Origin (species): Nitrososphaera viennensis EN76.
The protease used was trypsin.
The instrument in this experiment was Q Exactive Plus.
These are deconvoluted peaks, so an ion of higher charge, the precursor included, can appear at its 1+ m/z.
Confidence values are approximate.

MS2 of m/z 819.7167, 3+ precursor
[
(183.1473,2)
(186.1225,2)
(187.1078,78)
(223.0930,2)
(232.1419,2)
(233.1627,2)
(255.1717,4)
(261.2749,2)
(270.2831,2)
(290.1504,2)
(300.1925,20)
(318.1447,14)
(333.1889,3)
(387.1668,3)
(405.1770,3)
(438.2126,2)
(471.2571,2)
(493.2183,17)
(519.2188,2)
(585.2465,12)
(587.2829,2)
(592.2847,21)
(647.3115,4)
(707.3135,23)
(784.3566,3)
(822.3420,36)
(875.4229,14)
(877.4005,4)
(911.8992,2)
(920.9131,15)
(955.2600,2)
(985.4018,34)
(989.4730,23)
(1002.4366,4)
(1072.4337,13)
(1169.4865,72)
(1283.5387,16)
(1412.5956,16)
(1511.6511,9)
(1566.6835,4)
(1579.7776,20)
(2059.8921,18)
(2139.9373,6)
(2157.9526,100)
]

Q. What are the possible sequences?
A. SVLPGYSGGKVENPSYDDVC(cam)TGR, 99%

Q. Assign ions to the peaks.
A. 2157.9526 [y20], 187.1078 [b2], 1169.4865 [y10], 822.3420 [y7], 985.4018 [y8], 707.3135 [y6], 592.2847 [y5], 300.1925 [b3], 493.2183 [y4], 1283.5387 [y11], 1412.5956 [y12], 920.9131 [y17++], 318.1447 [int. PGY], 1072.4337 [y9], 585.2465 [y10++], 1511.6511 [y13], 2139.9373 [y20-H2O], 877.4005 [y16++], 1002.4366 [y18++], 405.1770 [int. PGYS], 333.1889 [y3], 232.1419 [y2], 519.2188 [int. PGYSGG], 911.8992 [y17-H2O++], 186.1225 [int. GK], 471.2571 [int. KVEN]

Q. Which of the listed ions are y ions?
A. y2, y3, y4, y5, y6, y7, y8, y9, y10, y11, y12, y13, y16, y17, y18 and y20.

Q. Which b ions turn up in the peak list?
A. b2 and b3.